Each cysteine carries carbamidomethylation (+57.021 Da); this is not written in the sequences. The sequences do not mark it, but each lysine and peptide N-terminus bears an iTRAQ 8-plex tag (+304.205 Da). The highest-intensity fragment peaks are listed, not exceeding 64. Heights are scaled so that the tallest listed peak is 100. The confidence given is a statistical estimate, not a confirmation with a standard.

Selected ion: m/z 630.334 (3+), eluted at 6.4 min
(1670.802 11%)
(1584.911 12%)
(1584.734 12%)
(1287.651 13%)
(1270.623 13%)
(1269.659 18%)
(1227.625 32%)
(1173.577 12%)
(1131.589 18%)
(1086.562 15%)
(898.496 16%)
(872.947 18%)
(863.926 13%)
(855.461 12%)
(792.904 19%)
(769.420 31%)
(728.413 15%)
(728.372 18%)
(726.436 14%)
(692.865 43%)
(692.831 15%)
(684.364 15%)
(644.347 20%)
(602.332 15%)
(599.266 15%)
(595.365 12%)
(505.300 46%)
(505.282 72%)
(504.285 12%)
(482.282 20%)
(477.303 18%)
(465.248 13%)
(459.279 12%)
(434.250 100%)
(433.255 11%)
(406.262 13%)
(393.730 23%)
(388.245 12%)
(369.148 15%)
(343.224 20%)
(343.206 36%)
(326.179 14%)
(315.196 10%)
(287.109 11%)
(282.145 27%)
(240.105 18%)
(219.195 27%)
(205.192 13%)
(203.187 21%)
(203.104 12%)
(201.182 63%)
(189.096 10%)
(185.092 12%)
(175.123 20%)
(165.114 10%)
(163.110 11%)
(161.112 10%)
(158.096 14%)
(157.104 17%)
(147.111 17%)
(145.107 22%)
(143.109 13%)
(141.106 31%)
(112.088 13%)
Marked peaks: 343.206 y_3 | 393.730 y_7++ | 1287.651 y_12 | 644.347 y_12++ | 692.865 y_13++ | 728.372 y_14++ | 434.250 b_1 | 505.300 b_2 | 602.332 b_3 | 326.179 y_3-NH3 | 482.282 y_4-NH3 | 595.365 y_5-NH3 | 769.420 y_7-NH3 | 1086.562 y_10-NH3 | 1173.577 y_11-NH3 | 1269.659 y_12-H2O | 1270.623 y_12-NH3 | 855.461 b_6-H2O | 406.262 a_1 | 477.303 a_2 | 282.145 int PPS | 599.266 int PPSSTE | 112.088 immonium R-NH3
Suggested sequence: EAPPSSTESSIRPAR - 0.90
Elemental formula: C72[13C]7H133N24[15N]O28
Backbone bonds with an ion: 5 of 14
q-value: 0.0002
Precursor neutral mass: 1887.980 Da
Order taken from the database: P4-E8, S9-R12, P13-R15

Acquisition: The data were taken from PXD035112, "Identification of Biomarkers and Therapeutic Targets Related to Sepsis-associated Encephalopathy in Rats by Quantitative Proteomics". The sample was sourced from Rattus norvegicus. Sample details: strain: Sprague-Dawley; material: whole brain tissue; time: 24 h after surgery; mixed groups: cecal ligation and puncture sepsis and sham surgery. Enzymatic digestion was performed using trypsin. Instrument = TripleTOF 5600.